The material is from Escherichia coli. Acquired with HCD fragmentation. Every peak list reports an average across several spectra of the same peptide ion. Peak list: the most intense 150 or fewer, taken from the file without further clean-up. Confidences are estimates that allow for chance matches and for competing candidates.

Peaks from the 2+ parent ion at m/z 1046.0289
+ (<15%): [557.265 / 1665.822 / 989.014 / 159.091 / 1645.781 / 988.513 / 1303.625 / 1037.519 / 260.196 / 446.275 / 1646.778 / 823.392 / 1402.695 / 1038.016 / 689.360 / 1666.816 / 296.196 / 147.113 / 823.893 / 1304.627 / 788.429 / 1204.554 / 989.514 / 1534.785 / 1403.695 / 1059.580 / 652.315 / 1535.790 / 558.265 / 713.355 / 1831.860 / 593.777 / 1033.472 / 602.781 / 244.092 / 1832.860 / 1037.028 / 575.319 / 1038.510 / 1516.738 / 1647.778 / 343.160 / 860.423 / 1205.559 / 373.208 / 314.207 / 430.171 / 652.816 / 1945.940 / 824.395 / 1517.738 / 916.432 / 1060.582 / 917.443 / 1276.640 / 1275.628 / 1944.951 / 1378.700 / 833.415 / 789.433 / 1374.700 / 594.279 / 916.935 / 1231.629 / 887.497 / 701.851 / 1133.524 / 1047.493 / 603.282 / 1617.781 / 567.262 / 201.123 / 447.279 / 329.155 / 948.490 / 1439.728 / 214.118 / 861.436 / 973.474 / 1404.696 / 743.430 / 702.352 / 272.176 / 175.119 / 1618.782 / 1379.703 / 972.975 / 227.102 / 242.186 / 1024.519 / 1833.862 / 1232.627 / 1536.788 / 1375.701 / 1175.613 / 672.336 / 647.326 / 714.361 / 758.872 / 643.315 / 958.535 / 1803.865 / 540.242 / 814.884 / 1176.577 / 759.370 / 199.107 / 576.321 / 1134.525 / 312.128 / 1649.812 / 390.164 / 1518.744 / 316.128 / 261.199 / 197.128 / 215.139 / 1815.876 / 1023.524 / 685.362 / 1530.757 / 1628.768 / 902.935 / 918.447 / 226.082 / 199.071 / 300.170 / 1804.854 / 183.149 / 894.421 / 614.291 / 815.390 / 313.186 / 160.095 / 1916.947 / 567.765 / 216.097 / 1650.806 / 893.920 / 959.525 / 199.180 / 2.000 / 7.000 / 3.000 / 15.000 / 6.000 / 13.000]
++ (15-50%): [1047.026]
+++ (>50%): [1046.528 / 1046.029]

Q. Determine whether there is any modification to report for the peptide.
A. Yes, deamidation on N1.

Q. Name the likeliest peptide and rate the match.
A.
1. N(+0.98)GRIDGVFGDTAVVNEWLK, probability 99%

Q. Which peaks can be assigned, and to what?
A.
| m/z | ion |
|---|---|
| 147.113 | y1 |
| 159.091 | immonium W |
| 160.095 | immonium W iso1 |
| 214.118 | internal-VN |
| 216.097 | internal-NE-28 |
| 226.082 | internal-NE-18 |
| 242.186 | y2-18 |
| 244.092 | internal-NE |
| 260.196 | y2 |
| 261.199 | y2 iso1 |
| 272.176 | internal-WL-28 |
| 300.170 | internal-WL |
| 312.128 | b3-17 |
| 313.186 | internal-VVN |
| 316.128 | internal-EW |
| 329.155 | b3 |
| 343.160 | internal-VNE |
| 430.171 | internal-NEW |
| 446.275 | y3 |
| 447.279 | y3 iso1 |
| 540.242 | b5-17 |
| 557.265 | b5 |
| 558.265 | b5 iso1 |
| 567.262 | b11^2+ |
| 567.765 | b11^2+ iso1 |
| 575.319 | y4 |
| 576.321 | y4 iso1 |
| 593.777 | b12-18^2+ |
| 594.279 | b12-18^2+ iso1 |
| 602.781 | b12^2+ |
| 603.282 | b12^2+ iso1 |
| 614.291 | b6 |
| 643.315 | b13-18^2+ |
| 652.315 | b13^2+ |
| 652.816 | b13^2+ iso1 |
| 672.336 | y5-17 |
| 685.362 | a7 |
| 689.360 | y5 |
| 701.851 | b14^2+ |
| 702.352 | b14^2+ iso1 |
| 713.355 | b7 |
| 714.361 | b7 iso1 |
| 758.872 | b15^2+ |
| 759.370 | b15^2+ iso1 |
| 788.429 | y6 |
| 789.433 | y6 iso1 |
| 814.884 | b16-17^2+ |
| 815.390 | b16-17^2+ iso1 |
| 823.392 | b16^2+ |
| 823.893 | b16^2+ iso1 |
| 824.395 | b16^2+ iso2 |
| 860.423 | b8 |
| 861.436 | b8 iso1 |
| 887.497 | y7 |
| 916.432 | b17^2+ |
| 916.935 | b17^2+ iso1 |
| 917.443 | b17^2+ iso2 |
| 958.535 | y8 |
| 959.525 | y8 iso1 |
| 972.975 | b18^2+ |
| 973.474 | b18^2+ iso1 |
| 988.513 | y18^2+ |
| 989.014 | y18^2+ iso1 |
| 989.514 | y18^2+ iso2 |
| 1037.028 | precursor-18^2+ |
| 1037.519 | precursor-17^2+ |
| 1038.016 | precursor-17^2+ iso1 |
| 1038.510 | precursor-17^2+ iso2 |
| 1046.029 | precursor^2+ |
| 1046.528 | precursor^2+ iso1 |
| 1047.026 | precursor^2+ iso2 |
| 1059.580 | y9 |
| 1060.582 | y9 iso1 |
| 1133.524 | b11 |
| 1134.525 | b11 iso1 |
| 1176.577 | a12 |
| 1204.554 | b12 |
| 1205.559 | b12 iso1 |
| 1231.629 | y11 |
| 1232.627 | y11 iso1 |
| 1275.628 | a13 |
| 1276.640 | a13 iso1 |
| 1303.625 | b13 |
| 1304.627 | b13 iso1 |
| 1374.700 | a14 |
| 1375.701 | a14 iso1 |
| 1378.700 | y12 |
| 1379.703 | y12 iso1 |
| 1402.695 | b14 |
| 1403.695 | b14 iso1 |
| 1404.696 | b14 iso2 |
| 1516.738 | b15 |
| 1517.738 | b15 iso1 |
| 1518.744 | b15 iso2 |
| 1534.785 | y14 |
| 1535.790 | y14 iso1 |
| 1536.788 | y14 iso2 |
| 1617.781 | a16 |
| 1618.782 | a16 iso1 |
| 1645.781 | b16 |
| 1646.778 | b16 iso1 |
| 1647.778 | b16 iso2 |
| 1649.812 | y15 |
| 1650.806 | y15 iso1 |
| 1803.865 | a17 |
| 1804.854 | a17 iso1 |
| 1831.860 | b17 |
| 1832.860 | b17 iso1 |
| 1833.862 | b17 iso2 |
| 1916.947 | a18 |
| 1944.951 | b18 |
| 1945.940 | b18 iso1 |

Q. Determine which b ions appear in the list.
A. b3, b5, b6, b7, b8, b11, b12, b13, b14, b15, b16, b17 and b18.

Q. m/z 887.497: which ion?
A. The ion observed at m/z 887.497 is y7. It represents the last 7 residues (VVNEWLK), charge 1+.

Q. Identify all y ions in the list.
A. y1, y2, y3, y4, y5, y6, y7, y8, y9, y11, y12, y14, y15 and y18.

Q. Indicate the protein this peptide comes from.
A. ABC transporter arginine-binding protein 1 (artJ, P30860), residues 165 to 183.